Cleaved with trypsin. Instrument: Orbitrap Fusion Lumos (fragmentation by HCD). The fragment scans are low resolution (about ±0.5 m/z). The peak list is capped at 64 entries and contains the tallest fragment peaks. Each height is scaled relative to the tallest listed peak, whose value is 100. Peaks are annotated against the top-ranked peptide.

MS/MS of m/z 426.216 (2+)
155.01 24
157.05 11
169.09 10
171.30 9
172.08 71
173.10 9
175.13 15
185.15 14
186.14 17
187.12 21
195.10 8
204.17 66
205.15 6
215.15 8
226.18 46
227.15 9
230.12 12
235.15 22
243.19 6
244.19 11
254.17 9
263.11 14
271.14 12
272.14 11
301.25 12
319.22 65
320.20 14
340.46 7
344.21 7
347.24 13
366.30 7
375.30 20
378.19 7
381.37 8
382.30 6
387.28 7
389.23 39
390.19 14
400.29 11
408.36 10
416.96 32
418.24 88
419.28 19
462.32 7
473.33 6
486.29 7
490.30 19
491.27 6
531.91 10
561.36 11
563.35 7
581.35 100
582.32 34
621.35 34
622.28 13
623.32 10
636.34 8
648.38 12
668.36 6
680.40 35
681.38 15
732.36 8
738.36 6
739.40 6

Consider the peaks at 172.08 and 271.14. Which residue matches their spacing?
The distance between the peaks is 99.06, which fits the residue mass of valine (V), 99.07.

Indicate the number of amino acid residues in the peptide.
8 amino acid residues.

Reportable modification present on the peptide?
Nope.

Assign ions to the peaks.
155.01: b2-NH3, 172.08: b2, 186.14: y2-H2O, 187.12: y2-NH3, 204.17: y2, 243.19: a3, 254.17: b3-NH3, 271.14: b3, 319.22: y3, 400.29: y4-H2O, 416.96: prec-H2O^2, 418.24: y4, 419.28: y4 iso1, 563.35: y5-H2O, 581.35: y5, 582.32: y5 iso1, 648.38: b6, 680.40: y6, 681.38: y6 iso1

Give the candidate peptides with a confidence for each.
{"GNVYVDGK": "high"}

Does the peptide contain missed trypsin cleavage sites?
Missed sites: 0.